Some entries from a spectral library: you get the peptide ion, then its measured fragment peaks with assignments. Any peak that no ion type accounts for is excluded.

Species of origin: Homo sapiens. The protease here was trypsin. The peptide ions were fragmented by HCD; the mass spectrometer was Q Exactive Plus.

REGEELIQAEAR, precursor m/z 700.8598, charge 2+
[
101.071   13 imm(Q)
112.087   6 imm(R-NH3)
157.109   10 y1-H2O
158.092   10 y1-NH3
175.119   50 y1
201.086   3 AE internal
229.130   10 y2-NH3
242.150   11 IQ internal
246.156   71 y2
286.150   3 b2
414.221   3 b7^2
446.236   6 y4
472.215   6 b4
478.242   3 b8^2
574.296   3 y5
601.259   8 b5
687.371   2 y6
691.862   13 precursor-H2O^2
692.346   100 precursor-NH3^2
714.344   11 b6
800.465   11 y7
827.420   13 b7
929.508   9 y8
955.477   9 b8
1026.516   8 b9
1115.568   7 y10
1127.561   11 a10
1138.543   6 b10-NH3
1155.567   46 b10
1198.598   2 a11
1226.590   13 b11
1244.602   12 y11
]
Match probability: 99%